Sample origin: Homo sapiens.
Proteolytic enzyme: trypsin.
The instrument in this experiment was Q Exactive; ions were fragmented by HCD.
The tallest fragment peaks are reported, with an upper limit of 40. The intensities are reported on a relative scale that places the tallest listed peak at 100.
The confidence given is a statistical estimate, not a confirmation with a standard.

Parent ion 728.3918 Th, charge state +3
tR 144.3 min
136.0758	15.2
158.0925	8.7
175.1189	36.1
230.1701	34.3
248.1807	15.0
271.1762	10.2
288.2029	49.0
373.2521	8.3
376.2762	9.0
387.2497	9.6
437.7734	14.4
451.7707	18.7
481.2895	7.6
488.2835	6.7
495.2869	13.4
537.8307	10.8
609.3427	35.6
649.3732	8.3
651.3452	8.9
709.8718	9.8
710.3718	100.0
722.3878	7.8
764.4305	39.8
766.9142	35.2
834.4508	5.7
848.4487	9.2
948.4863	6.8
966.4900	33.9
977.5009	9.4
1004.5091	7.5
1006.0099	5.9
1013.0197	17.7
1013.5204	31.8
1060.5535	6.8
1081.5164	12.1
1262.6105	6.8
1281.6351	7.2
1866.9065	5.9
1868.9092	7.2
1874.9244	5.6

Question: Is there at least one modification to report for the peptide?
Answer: Yes. The peptide carries the following: a TMT 6/10/11-plex tag on the N-terminus and a TMT 6/10/11-plex tag on K2.

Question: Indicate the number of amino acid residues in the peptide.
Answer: 15 amino acid residues.

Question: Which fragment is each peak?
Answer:
* 136.0758 = imm(Y)
* 158.0925 = y1-NH3+
* 175.1189 = y1+
* 230.1701 = intact tag
* 271.1762 = y2-NH3+
* 288.2029 = y2+
* 387.2497 = b3++
* 451.7707 = b4++
* 488.2835 = y4+
* 495.2869 = b5++
* 609.3427 = b7++
* 651.3452 = y5+
* 710.3718 = b9++
* 722.3878 = parent-H2O+++
* 764.4305 = y6+
* 766.9142 = b10++
* 848.4487 = b11++
* 948.4863 = b13++
* 966.4900 = y8+
* 1081.5164 = y9+
* 1281.6351 = y11+

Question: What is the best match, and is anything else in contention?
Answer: (tmt)-GK(tmt)EESLDSDLYAELR
Assignment confidence: 0.99
Next best: none

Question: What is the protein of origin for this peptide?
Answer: Platelet basic protein (PPBP, P02775), residues 48 to 62.